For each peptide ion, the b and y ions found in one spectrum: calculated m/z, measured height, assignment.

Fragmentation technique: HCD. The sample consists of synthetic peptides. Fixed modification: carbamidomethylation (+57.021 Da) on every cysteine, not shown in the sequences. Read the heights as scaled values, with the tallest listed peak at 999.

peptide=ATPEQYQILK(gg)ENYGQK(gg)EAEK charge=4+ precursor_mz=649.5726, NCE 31
147.113 200 y1
173.092 889 b2
240.129 20 y5^3+
276.155 100 y2
347.193 200 y3
359.690 50 y5^2+
423.719 30 y6^2+
452.230 70 y7^2+
476.235 200 y4
517.918 30 y11^3+
533.762 110 y8^2+
555.613 100 y12^3+
590.783 70 y9^2+
593.307 20 y13^3+
655.305 90 y10^2+
690.348 30 y15^3+
718.373 310 y5
765.383 50 b12^2+
776.374 999 y11^2+
808.399 759 y18^3+
818.368 40 b7
832.916 839 y12^2+
846.432 160 y6
889.458 450 y13^2+
903.453 529 y7
953.487 80 y14^2+
1035.019 150 y15^2+
1066.516 200 y8
1099.048 80 y16^2+
1163.569 80 y17^2+
1180.559 170 y9
1309.602 160 y10
1551.740 30 y11

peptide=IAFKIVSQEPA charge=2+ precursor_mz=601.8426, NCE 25
185.128 60 b2
187.108 999 y2
316.150 50 y3
444.209 20 y4
444.271 10 b8^2+
460.292 30 b4
508.792 30 b9^2+
531.241 30 y5
573.376 50 b5
672.444 160 b6
759.476 20 b7
871.488 20 y8
887.535 80 b8
1016.578 460 b9
1018.557 110 y9
1089.594 20 y10

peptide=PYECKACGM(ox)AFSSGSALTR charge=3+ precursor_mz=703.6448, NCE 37
175.119 260 y1
261.123 360 b2
276.167 90 y2
389.251 60 y3
390.166 200 b3
460.288 90 y4
547.320 110 y5
550.197 70 b4
604.341 330 y6
678.292 50 b5
691.373 539 y7
749.329 60 b6
778.405 999 y8
909.359 30 b7
925.474 470 y9
996.511 340 y10
1360.598 40 y13

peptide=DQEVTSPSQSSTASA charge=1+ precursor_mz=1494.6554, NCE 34
244.093 270 b2
373.135 509 b3
472.204 250 b4
523.236 70 y6
573.251 100 b5
651.294 80 y7
660.284 120 b6
738.326 30 y8
835.379 999 y9
922.411 180 y10
972.427 40 b9
1023.459 60 y11

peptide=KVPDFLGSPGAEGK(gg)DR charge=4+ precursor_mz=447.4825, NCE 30
175.119 60 y1
228.171 30 b2
266.646 20 y3^2+
290.146 40 y2
315.158 20 y8^3+
379.216 20 b7^2+
395.196 10 y6^2+
423.707 20 y7^2+
440.250 120 b4
472.233 999 y8^2+
515.749 40 y9^2+
532.284 40 y3
544.260 20 y10^2+
587.319 270 b5
589.305 180 y4
718.348 140 y5
757.424 40 b7
789.385 100 y6
846.406 240 y7
943.459 60 y8

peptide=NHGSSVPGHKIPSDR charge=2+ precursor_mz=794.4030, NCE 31
175.119 190 y1
252.109 390 b2
309.131 80 b3
396.163 70 b4
474.231 480 y4
483.195 80 b5
503.775 60 y9^2+
582.263 200 b6
587.315 110 y5
668.852 110 y13^2+
715.410 70 y6
736.337 30 b8
737.381 170 y14^2+
852.469 30 y7
873.396 30 b9
909.490 30 y8
1001.491 70 b10
1006.543 999 y9
1105.611 60 y10
1114.575 110 b11
1192.643 80 y11
1279.675 100 y12
1336.697 340 y13
1413.687 50 b14

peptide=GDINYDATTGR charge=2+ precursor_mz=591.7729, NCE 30
173.056 60 b2
175.119 30 y1
232.140 70 y2
286.140 130 b3
333.188 150 y3
392.185 20 y7^2+
400.183 90 b4
434.236 300 y4
505.273 549 y5
505.749 40 y9^2+
563.246 90 b5
620.300 999 y6
783.363 729 y7
897.406 729 y8
1010.490 40 y9

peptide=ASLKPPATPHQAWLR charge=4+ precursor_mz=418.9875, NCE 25
159.076 70 b2
175.119 20 y1
288.203 10 y2
297.684 30 b6^2+
392.881 10 y10^3+
405.722 90 y6^2+
425.232 240 y11^3+
454.248 160 y7^2+
462.582 20 b13^3+
467.930 100 y12^3+
474.282 30 y3
497.308 40 b5
504.772 40 y8^2+
505.625 40 y13^3+
534.635 300 y14^3+
540.291 20 y9^2+
545.319 50 y4
588.817 150 y10^2+
637.344 999 y11^2+
665.398 30 b7
673.378 70 y5
701.391 60 y12^2+
810.437 20 y6
907.490 40 y7

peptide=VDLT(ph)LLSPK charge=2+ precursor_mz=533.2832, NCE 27
147.113 230 y1
215.103 709 b2
244.166 539 y2
328.187 140 b3
331.198 999 y3
426.236 230 y7^2+
444.282 460 y4
483.749 220 y8^2+
557.366 240 y5
622.285 70 b5
738.380 260 y6
851.464 390 y7
966.491 959 y8

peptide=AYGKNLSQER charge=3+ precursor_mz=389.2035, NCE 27
175.119 130 y1
235.108 110 b2
260.130 20 y4^2+
304.162 110 y2
420.224 10 b4
432.220 320 y3
437.741 170 y7^2+
466.251 999 y8^2+
519.252 659 y4
534.267 40 b5
547.783 500 y9^2+
632.336 400 y5
647.351 30 b6
746.379 959 y6
874.474 20 y7
931.496 30 y8

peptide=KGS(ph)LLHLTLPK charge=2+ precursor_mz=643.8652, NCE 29
147.113 120 y1
186.124 60 b2
244.166 999 y2
357.250 120 y3
458.297 70 y4
465.744 50 b8^2+
522.286 20 b9^2+
551.307 40 y9^2+
570.812 40 b10^2+
571.381 60 y5
579.290 50 b5
708.440 130 y6
716.349 50 b6
821.524 70 y7
829.433 50 b7
930.481 50 b8
934.608 70 y8
1043.565 280 b9
1158.628 40 y10

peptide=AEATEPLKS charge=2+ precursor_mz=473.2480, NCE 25
106.050 20 y1
201.087 629 b2
234.145 90 y2
272.124 120 b3
373.172 30 b4
373.208 30 y7^2+
437.729 60 y8^2+
444.282 290 y4
502.214 40 b5
573.324 100 y5
674.372 240 y6
712.351 50 b7
745.409 999 y7
874.452 50 y8

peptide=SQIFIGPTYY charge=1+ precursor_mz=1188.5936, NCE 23
216.098 20 b2
329.182 80 b3
345.145 40 y2
446.192 10 y3
476.250 270 b4
543.245 460 y4
589.334 320 b5
600.266 999 y5
646.356 180 b6
713.350 410 y6
743.409 10 b7
844.456 90 b8
860.419 260 y7
973.503 70 y8
1007.520 270 b9

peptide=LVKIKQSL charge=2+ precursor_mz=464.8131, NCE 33
132.102 120 y1
213.160 210 b2
219.134 160 y2
341.255 60 b3
347.193 100 y3
355.750 20 b6^2+
358.737 390 y6^2+
399.266 50 b7^2+
408.271 250 y7^2+
454.339 100 b4
475.287 370 y4
582.434 20 b5
588.372 350 y5
710.492 50 b6
716.466 999 y6
797.524 40 b7
815.535 200 y7